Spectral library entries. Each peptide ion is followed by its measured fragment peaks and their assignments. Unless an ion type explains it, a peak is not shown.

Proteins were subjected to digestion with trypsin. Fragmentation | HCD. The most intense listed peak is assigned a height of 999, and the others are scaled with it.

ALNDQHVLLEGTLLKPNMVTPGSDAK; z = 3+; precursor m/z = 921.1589
110.072 187 imm(H)
129.103 999 y1-H2O
130.087 102 y1-NH3
147.114 197 y1
157.134 127 a2
185.129 85 b2
212.104 87 internal-PN
218.151 178 y2
242.187 104 internal-LK
343.144 63 internal-PNM
357.141 75 internal-PGSD
574.285 525 y6
622.821 83 y12^2
637.336 73 b12-H2O^2
651.323 63 a6
675.334 195 y7
679.318 164 b6
774.401 74 y8
778.391 201 b7
891.476 152 b8
905.451 76 y9
992.555 76 y19^2
1004.562 126 b9
1019.487 61 y10
1116.541 688 y11
1133.600 119 b10
1244.640 106 y12
1273.659 123 b12-H2O
1291.670 92 b12
1386.742 81 b13-H2O
1404.759 74 b13
1517.839 119 b14
Est. probability: 99%

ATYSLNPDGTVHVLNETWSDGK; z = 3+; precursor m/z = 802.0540
110.072 224 imm(H)
129.103 263 y1-H2O
130.087 85 y1-NH3
136.076 999 imm(Y)
145.098 130 a2
147.114 160 y1
155.082 98 b2-H2O
159.093 137 imm(W)
173.093 130 b2
204.135 159 y2
318.147 92 b3-H2O
406.195 119 y4
771.880 71 y14^2
877.926 235 y16^2
934.947 70 y17^2
935.446 89 y17^2 13C
936.412 77 y8
1049.496 170 y9
1148.562 106 y10
1285.624 119 y11
Est. probability: 99%

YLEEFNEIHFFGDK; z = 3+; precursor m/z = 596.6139
110.072 412 imm(H)
120.081 759 imm(F)
129.103 236 y1-H2O
130.087 126 y1-NH3
136.076 999 imm(Y)
147.113 143 y1
249.161 415 a2
259.093 77 internal-EE
277.157 74 b2
319.164 62 y3
466.234 84 y4
613.305 119 y5
750.358 172 y6
863.446 91 y7
Est. probability: 99%